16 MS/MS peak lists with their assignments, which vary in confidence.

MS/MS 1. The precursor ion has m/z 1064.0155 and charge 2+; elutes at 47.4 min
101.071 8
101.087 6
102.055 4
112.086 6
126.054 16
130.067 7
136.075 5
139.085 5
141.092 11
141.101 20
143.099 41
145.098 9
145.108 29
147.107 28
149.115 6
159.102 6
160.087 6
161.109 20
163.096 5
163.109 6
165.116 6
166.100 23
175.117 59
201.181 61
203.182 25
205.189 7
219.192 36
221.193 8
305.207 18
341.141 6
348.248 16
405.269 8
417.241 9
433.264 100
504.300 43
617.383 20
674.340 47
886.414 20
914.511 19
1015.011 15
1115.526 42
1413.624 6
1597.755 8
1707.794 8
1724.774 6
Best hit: (+304.21)-QAIS(+79.97)LDGTAPDQELER, very high
Monoisotopic mass: 2126.0199 Da; Bond coverage: 8 of 15
Identified fragments: 175.117 = y1 | 417.241 = y3 | 674.340 = y5 | 886.414 = y7 | 1115.526 = y10 | 433.264 = b1 | 504.300 = b2 | 617.383 = b3 | 914.511 = b6-H3PO4 | 405.269 = a1 | 1015.011 = precursor-H3PO4^2 | 341.141 = int(PDQ) | 101.071 = immonium Q | 102.055 = immonium E | 112.086 = immonium R-NH3 | 305.207 = whole tag

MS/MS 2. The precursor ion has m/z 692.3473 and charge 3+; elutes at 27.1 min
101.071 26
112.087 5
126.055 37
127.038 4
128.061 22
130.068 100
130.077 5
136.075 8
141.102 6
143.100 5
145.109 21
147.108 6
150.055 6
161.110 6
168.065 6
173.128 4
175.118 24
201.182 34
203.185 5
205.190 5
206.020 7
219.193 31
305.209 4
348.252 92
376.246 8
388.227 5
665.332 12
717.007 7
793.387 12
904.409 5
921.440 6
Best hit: (+304.21)-ARSS(+79.97)PASLQQNYNVR, low; (+304.21)-ARS(+79.97)SPASLQQNYNVR, very low; (+304.21)-ARSSPAS(+79.97)LQQNYNVR, very low
Identified fragments under the best match: 175.118 = y1 | 388.227 = y3 | 665.332 = y5 | 793.387 = y6 | 921.440 = y7 | 376.246 = b1 | 904.409 = y7-NH3 | 348.252 = a1 | 101.071 = immonium Q | 112.087 = immonium R-NH3 | 136.075 = immonium Y | 305.209 = whole tag

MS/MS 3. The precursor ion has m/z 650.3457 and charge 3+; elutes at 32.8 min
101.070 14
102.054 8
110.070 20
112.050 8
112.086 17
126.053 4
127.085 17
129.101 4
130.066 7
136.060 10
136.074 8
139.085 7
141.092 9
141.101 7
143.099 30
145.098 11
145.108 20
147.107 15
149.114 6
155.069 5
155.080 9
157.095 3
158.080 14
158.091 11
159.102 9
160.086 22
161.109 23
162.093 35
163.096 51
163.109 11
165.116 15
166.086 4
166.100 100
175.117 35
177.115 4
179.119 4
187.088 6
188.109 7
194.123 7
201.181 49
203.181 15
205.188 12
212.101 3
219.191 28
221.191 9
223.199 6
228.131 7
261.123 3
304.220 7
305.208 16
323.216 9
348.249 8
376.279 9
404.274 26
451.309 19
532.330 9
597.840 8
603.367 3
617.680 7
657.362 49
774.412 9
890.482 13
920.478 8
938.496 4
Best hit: (+304.21)-VQATARPPS(+79.97)PLNTGR, moderate; (+304.21)-VQAT(+79.97)ARPPSPLNTGR, very low
Identified fragments under the best match: 175.117 = y1 | 657.362 = y6 | 404.274 = b1 | 532.330 = b2 | 603.367 = b3 | 158.091 = y1-NH3 | 920.478 = y9-H3PO4 | 597.840 = b9-H3PO4^2 | 376.279 = a1 | 617.680 = precursor-H3PO4^3 | 101.070 = immonium Q | 112.086 = immonium R-NH3 | 305.208 = whole tag

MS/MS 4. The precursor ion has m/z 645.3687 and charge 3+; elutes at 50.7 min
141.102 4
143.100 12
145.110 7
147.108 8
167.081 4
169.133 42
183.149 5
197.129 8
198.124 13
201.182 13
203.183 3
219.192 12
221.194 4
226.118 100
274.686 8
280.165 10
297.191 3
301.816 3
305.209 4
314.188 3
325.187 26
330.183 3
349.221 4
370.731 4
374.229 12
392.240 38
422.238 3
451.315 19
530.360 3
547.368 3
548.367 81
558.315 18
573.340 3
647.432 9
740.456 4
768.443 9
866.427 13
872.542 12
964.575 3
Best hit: (+304.21)-SPS(+79.97)PIPVPQVPK(+304.21), very high
Monoisotopic mass: 1933.0899 Da; Bond coverage: 6 of 11
Identified fragments: 451.315 = y1 | 548.367 = y2 | 274.686 = y2^2 | 647.432 = y3 | 872.542 = y5 | 392.240 = b1 | 866.427 = b5 | 558.315 = b3-H3PO4 | 768.443 = b5-H3PO4 | 964.575 = b7-H3PO4 | 422.238 = int(PVPQ) | 305.209 = whole tag

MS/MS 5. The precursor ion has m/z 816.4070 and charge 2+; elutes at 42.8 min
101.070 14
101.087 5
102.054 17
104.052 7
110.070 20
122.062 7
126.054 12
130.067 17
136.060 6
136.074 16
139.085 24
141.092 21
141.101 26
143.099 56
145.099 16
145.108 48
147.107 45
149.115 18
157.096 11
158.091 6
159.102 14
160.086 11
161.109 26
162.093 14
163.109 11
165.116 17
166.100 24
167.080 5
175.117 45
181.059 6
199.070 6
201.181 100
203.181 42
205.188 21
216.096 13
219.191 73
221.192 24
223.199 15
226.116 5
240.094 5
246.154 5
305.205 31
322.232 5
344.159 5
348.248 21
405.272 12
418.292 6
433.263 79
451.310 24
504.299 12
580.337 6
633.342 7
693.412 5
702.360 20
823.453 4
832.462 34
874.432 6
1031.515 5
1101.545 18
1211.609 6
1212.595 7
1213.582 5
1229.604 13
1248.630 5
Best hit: (+304.21)-QAES(+79.97)PTGFALAR, very high
Monoisotopic mass: 1630.8023 Da; Bond coverage: 6 of 11
Identified fragments: 175.117 = y1 | 246.154 = y2 | 832.462 = y8 | 433.263 = b1 | 504.299 = b2 | 633.342 = b3 | 158.091 = y1-NH3 | 1101.545 = y11-H3PO4 | 702.360 = b4-H3PO4 | 405.272 = a1 | 101.070 = immonium Q | 102.054 = immonium E

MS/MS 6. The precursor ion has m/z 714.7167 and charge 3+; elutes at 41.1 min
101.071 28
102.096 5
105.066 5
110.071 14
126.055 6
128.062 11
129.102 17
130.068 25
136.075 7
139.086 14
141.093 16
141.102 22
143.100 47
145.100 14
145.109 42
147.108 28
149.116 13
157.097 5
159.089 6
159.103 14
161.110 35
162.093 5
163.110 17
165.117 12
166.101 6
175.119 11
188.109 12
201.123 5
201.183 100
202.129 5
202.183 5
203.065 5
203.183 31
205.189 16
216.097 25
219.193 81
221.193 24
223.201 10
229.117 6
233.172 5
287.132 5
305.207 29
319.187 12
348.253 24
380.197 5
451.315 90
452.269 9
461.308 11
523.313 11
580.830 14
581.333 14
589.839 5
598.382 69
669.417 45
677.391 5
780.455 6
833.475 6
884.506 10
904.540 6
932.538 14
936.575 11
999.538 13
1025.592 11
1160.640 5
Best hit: (+304.21)-RTSTT(+79.97)VLDSQAFK(+304.21), low; (+304.21)-RTST(+79.97)TVLDSQAFK(+304.21), very low; (+304.21)-RTS(+79.97)TTVLDSQAFK(+304.21), very low; (+304.21)-RT(+79.97)STTVLDSQAFK(+304.21), very low
Identified fragments under the best match: 451.315 = y1 | 598.382 = y2 | 669.417 = y3 | 884.506 = y5 | 999.538 = y6 | 461.308 = b1 | 780.455 = y4-NH3 | 833.475 = b5-H3PO4 | 932.538 = b6-H3PO4 | 523.313 = b7-H3PO4^2 | 1160.640 = b8-H3PO4 | 580.830 = b8-H3PO4^2 | 287.132 = int(SQA) | 101.071 = immonium Q | 305.207 = whole tag | 581.333 = b8-H3PO4^2 iso1

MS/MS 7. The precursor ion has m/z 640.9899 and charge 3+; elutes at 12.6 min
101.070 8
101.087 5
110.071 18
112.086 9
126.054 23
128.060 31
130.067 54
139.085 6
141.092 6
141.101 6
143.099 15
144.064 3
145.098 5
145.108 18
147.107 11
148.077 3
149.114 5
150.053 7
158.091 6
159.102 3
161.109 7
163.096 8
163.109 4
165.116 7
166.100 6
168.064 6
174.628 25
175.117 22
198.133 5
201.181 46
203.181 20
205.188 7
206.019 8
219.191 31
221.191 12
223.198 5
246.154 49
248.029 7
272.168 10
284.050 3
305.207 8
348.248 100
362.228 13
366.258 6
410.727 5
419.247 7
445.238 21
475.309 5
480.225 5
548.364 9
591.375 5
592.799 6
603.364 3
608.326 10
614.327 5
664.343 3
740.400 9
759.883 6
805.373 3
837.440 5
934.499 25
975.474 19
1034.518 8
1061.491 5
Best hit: (+304.21)-GGSSARS(+79.97)PPPPSANVR, high
Monoisotopic mass: 1919.9521 Da; Bond coverage: 8 of 15
Identified fragments: 175.117 = y1 | 740.400 = y7 | 837.440 = y8 | 934.499 = y9 | 362.228 = b1 | 419.247 = b2 | 664.343 = b5 | 410.727 = b6^2 | 158.091 = y1-NH3 | 445.238 = b7-H3PO4^2 | 608.326 = precursor-H3PO4^3 | 112.086 = immonium R-NH3 | 305.207 = whole tag

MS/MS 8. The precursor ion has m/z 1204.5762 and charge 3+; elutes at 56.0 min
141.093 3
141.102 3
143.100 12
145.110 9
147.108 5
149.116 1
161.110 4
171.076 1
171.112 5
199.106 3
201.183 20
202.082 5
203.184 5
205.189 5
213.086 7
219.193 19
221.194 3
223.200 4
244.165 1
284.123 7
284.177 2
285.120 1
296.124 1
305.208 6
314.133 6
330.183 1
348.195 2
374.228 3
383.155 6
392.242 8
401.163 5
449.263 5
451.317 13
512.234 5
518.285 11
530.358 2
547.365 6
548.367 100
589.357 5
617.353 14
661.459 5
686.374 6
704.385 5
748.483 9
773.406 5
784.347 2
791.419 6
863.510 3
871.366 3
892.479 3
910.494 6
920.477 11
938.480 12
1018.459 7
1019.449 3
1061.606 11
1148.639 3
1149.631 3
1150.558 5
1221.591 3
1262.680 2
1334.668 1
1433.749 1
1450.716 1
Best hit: (+304.21)-SGS(+79.97)VSSFPDALDENNTSSGLNSPTDSLPK(+304.21), very high
Monoisotopic mass: 3610.7137 Da; Bond coverage: 9 of 28
Identified fragments: 451.317 = y1 | 548.367 = y2 | 748.483 = y4 | 863.510 = y5 | 1061.606 = y7 | 1148.639 = y8 | 1262.680 = y9 | 392.242 = b1 | 449.263 = b2 | 530.358 = y2-H2O | 518.285 = b3-H3PO4 | 617.353 = b4-H3PO4 | 704.385 = b5-H3PO4 | 784.347 = b5-H2O | 791.419 = b6-H3PO4 | 938.480 = b7-H3PO4 | 1150.558 = b9-H3PO4 | 1221.591 = b10-H3PO4 | 171.112 = int(GL) | 199.106 = int(PT) | 202.082 = int(NS) | 213.086 = int(PD) | 284.123 = int(PDA) | 296.124 = int(PTD-H2O) | 314.133 = int(PTD) | 401.163 = int(SPTD) | 512.234 = int(PDALD) | 305.208 = whole tag

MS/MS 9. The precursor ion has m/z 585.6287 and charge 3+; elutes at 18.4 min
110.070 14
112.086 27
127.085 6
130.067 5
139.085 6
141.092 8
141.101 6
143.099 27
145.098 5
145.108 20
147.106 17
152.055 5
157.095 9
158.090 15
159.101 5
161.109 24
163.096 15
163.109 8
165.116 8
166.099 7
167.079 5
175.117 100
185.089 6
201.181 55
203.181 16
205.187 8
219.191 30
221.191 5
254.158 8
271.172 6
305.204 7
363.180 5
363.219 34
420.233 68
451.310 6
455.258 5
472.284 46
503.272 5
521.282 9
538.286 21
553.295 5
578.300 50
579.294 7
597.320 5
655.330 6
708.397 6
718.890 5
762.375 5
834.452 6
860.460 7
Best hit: (+304.21)-DTGPSTS(+79.97)PRPSLR, high; (+304.21)-DTGPST(+79.97)SPRPSLR, very low; (+304.21)-DTGPS(+79.97)TSPRPSLR, very low
Monoisotopic mass: 1753.8667 Da; Bond coverage: 7 of 12
Identified fragments under the best match: 175.117 = y1 | 472.284 = y4 | 363.219 = y6^2 | 420.233 = b1 | 521.282 = b2 | 578.300 = b3 | 762.375 = b5 | 158.090 = y1-NH3 | 271.172 = y2-NH3 | 455.258 = y4-NH3 | 708.397 = y6-NH3 | 503.272 = b2-H2O | 157.095 = int(PS-CO) | 167.079 = int(PS-H2O) | 185.089 = int(PS) | 254.158 = int(PR) | 112.086 = immonium R-NH3

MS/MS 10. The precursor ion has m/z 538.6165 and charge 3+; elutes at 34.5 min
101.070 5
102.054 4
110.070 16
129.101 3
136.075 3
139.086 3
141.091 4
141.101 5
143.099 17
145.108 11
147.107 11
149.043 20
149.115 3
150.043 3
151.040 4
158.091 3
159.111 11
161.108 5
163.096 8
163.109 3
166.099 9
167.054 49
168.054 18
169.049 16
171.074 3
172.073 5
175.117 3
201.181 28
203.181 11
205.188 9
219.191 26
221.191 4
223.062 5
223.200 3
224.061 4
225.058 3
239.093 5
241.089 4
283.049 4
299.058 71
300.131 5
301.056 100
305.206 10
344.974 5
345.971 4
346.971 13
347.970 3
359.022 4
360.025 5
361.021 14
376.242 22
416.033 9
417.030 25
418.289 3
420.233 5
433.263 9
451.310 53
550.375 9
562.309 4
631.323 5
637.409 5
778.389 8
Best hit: (+304.21)-AGES(+79.97)FTSVK(+304.21), moderate; (+304.21)-AGESFT(+79.97)SVK(+304.21), very low
Identified fragments under the best match: 451.310 = y1 | 550.375 = y2 | 637.409 = y3 | 376.242 = b1 | 433.263 = b2 | 562.309 = b3 | 631.323 = b4-H3PO4 | 778.389 = b5-H3PO4 | 102.054 = immonium E | 305.206 = whole tag

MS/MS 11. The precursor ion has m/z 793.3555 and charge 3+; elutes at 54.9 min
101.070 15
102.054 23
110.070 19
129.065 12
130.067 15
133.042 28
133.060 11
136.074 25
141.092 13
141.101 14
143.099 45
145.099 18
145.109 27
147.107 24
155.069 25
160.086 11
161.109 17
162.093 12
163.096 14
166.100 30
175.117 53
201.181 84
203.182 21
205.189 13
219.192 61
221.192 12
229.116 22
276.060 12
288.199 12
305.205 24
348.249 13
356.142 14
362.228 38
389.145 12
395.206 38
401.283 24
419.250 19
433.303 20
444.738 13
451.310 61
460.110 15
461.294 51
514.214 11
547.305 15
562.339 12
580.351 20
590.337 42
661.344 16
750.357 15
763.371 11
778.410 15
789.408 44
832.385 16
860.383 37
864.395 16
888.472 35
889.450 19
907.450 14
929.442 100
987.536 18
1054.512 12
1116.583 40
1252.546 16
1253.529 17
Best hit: (+304.21)-GVEC(+57.02)NC(+57.02)LDVPS(+79.97)SC(+57.02)DLIR, high
Monoisotopic mass: 2377.0420 Da; Bond coverage: 11 of 16
Identified fragments: 175.117 = y1 | 288.199 = y2 | 401.283 = y3 | 763.371 = y6 | 514.214 = y8^2 | 362.228 = b1 | 461.294 = b2 | 590.337 = b3 | 750.357 = b4 | 864.395 = b5 | 1252.546 = b8 | 832.385 = y7-H3PO4 | 929.442 = y8-H3PO4 | 433.303 = a2 | 562.339 = a3 | 389.145 = int(VEC(+57.02)) | 102.054 = immonium E | 133.042 = immonium C(cam)

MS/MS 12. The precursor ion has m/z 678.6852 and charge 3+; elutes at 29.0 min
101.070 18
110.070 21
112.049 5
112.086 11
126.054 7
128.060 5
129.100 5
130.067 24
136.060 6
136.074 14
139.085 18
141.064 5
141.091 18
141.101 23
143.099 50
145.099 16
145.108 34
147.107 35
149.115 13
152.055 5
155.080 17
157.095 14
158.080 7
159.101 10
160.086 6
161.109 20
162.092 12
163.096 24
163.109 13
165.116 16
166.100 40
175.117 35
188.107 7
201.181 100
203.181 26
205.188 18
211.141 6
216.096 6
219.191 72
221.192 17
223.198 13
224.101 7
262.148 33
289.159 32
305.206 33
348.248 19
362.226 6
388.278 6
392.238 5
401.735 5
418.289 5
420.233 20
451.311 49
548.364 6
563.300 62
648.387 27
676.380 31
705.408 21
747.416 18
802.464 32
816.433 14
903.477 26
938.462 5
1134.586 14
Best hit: (+304.21)-GSNIASSVNPGS(+79.97)QK(+304.21), very high
Monoisotopic mass: 2033.0404 Da; Bond coverage: 6 of 13
Identified fragments: 451.311 = y1 | 362.226 = b1 | 563.300 = b3 | 676.380 = b4 | 747.416 = b5 | 1134.586 = b9 | 648.387 = y3-H3PO4 | 705.408 = y4-H3PO4 | 802.464 = y5-H3PO4 | 401.735 = y5-H3PO4^2 | 816.433 = b6-H2O | 903.477 = b7-H2O | 101.070 = immonium Q | 305.206 = whole tag

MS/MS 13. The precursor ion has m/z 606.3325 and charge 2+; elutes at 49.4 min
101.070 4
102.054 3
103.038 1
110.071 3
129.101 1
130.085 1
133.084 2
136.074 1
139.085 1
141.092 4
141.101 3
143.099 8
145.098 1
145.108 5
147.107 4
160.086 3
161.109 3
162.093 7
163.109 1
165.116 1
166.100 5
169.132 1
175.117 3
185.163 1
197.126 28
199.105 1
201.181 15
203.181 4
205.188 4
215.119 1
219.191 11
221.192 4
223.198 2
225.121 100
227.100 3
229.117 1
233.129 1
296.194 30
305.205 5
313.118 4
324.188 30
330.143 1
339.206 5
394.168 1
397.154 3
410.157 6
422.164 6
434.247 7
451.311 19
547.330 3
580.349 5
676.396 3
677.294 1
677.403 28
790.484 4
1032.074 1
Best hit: (+42.01)-S(+79.97)LVIPEK(+304.21), high; (+42.01)-S(+79.97)IVLPEK(+304.21), very low
Monoisotopic mass: 1210.6517 Da; Bond coverage: 3 of 6
Identified fragments under the best match: 451.311 = y1 | 677.403 = y3 | 790.484 = y4 | 422.164 = b3 | 225.121 = b2-H3PO4 | 324.188 = b3-H3PO4 | 394.168 = a3 | 227.100 = int(PE) | 102.054 = immonium E

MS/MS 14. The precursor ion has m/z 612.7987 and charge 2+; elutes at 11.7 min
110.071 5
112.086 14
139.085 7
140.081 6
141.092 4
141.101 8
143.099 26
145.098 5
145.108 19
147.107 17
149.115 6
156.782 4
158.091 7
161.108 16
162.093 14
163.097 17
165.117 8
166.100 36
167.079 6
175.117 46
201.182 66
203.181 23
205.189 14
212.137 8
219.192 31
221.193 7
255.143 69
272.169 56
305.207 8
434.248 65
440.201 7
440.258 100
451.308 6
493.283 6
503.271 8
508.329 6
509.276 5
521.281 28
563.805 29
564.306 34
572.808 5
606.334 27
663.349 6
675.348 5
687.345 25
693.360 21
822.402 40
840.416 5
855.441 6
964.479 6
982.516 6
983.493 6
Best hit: (+304.21)-ESPS(+79.97)PAPR, very high
Monoisotopic mass: 1223.5854 Da; Bond coverage: 5 of 7
Identified fragments: 175.117 = y1 | 272.169 = y2 | 440.258 = y4 | 434.248 = b1 | 521.281 = b2 | 158.091 = y1-NH3 | 255.143 = y2-NH3 | 509.276 = y5-H3PO4 | 606.334 = y6-H3PO4 | 693.360 = y7-H3PO4 | 503.271 = b2-H2O | 687.345 = b4-H3PO4 | 855.441 = b6-H3PO4 | 493.283 = a2 | 563.805 = precursor-H3PO4^2 | 112.086 = immonium R-NH3 | 305.207 = whole tag | 564.306 = precursor-H3PO4^2 iso1

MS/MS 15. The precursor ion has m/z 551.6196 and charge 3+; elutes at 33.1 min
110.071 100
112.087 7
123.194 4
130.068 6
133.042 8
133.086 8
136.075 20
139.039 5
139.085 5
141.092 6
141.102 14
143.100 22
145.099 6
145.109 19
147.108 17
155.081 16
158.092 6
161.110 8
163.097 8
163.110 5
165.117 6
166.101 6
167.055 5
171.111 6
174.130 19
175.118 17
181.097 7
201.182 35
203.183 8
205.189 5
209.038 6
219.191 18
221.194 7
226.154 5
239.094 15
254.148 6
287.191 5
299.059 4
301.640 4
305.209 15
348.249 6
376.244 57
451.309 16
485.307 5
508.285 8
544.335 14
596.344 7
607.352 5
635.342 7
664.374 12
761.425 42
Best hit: (+304.21)-AHT(+79.97)PTPGVYLGR, moderate; (+304.21)-AHTPT(+79.97)PGVYLGR, very low
Identified fragments under the best match: 175.118 = y1 | 508.285 = y4 | 607.352 = y5 | 664.374 = y6 | 761.425 = y7 | 376.244 = b1 | 158.092 = y1-NH3 | 596.344 = b3-H3PO4 | 348.249 = a1 | 485.307 = a2 | 155.081 = int(PG) | 171.111 = int(LG) | 254.148 = int(PGV) | 110.071 = immonium H | 112.087 = immonium R-NH3 | 136.075 = immonium Y | 305.209 = whole tag

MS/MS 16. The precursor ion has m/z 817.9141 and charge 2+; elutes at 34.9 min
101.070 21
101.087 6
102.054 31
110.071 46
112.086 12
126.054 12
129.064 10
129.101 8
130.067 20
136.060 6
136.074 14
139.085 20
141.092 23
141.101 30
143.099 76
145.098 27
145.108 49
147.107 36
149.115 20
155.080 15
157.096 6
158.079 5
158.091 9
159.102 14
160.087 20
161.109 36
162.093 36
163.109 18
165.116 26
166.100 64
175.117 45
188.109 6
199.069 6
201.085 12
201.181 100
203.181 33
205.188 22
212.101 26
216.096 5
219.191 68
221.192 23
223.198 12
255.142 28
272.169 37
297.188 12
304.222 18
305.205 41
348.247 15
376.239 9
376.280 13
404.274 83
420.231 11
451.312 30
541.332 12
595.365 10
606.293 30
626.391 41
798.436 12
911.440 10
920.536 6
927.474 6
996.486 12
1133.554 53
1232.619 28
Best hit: (+304.21)-VHS(+79.97)EGDLLQPR, very high
Monoisotopic mass: 1633.8132 Da; Bond coverage: 7 of 10
Identified fragments: 175.117 = y1 | 272.169 = y2 | 626.391 = y5 | 798.436 = y7 | 927.474 = y8 | 404.274 = b1 | 541.332 = b2 | 158.091 = y1-NH3 | 255.142 = y2-NH3 | 996.486 = y9-H3PO4 | 1133.554 = y10-H3PO4 | 911.440 = b6-H3PO4 | 376.280 = a1 | 101.070 = immonium Q | 102.054 = immonium E | 110.071 = immonium H | 112.086 = immonium R-NH3

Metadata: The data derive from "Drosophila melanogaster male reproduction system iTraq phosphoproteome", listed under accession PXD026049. This sample is of Drosophila melanogaster origin. The sample: material: male reproductive system (testis, accessory gland, ejaculatory duct, ejaculatory bulb); extract: TiO2 phosphopeptide enrichment; mixed conditions: Wolbachia wMel-infected and uninfected males, 3 replicates each. Protease: trypsin. Setup: Q Exactive HF, HCD.